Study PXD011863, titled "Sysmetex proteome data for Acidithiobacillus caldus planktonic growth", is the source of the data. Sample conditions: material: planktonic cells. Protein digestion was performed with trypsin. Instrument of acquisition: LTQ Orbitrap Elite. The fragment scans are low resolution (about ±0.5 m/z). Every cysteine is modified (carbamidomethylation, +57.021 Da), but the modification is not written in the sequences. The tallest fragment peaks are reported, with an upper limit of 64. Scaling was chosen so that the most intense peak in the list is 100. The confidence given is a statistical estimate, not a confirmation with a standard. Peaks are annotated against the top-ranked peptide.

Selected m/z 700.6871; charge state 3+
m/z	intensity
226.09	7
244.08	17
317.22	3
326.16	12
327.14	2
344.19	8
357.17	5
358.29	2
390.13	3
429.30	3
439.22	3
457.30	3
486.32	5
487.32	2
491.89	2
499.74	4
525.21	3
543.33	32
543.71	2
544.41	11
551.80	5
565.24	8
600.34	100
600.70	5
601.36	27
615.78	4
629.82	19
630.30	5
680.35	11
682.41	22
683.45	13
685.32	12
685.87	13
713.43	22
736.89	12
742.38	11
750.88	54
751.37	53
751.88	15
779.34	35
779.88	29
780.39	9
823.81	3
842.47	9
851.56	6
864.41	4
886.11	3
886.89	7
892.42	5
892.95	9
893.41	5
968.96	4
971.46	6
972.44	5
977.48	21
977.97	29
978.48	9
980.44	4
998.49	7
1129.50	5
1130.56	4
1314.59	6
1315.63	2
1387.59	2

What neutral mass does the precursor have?
The expression (m/z − 1.00728) × 3 evaluates to 2099.039 Da.

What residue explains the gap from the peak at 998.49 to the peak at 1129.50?
Between the peaks lies a gap of 131.01, matching methionine (M), for which the residue mass is 131.04.

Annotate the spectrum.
[(317.22, "y3 +GIK"), (543.33, "y5 +PE"), (600.34, "y6 +G"), (713.43, "y7 +L"), (842.47, "y8 +E"), (971.46, "y9 +E"), (486.32, "y9++"), (551.80, "y10++ +M"), (851.56, "b7"), (998.49, "b8 +F"), (499.74, "b8++"), (1129.50, "b9 +M"), (565.24, "b9++"), (629.82, "b10++ +E"), (1387.59, "b11 +E"), (750.88, "b12++ +L"), (779.34, "b13++ +G"), (892.42, "b15++ +PE"), (977.97, "b17++ +GI"), (429.30, "y4-NH3"), (980.44, "b8-H2O"), (685.32, "b11-H2O++"), (972.44, "y9 isotope"), (1130.56, "b9 isotope")]

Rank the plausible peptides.
- TLHALEWFMEELGPEGIK (confidence 0.99)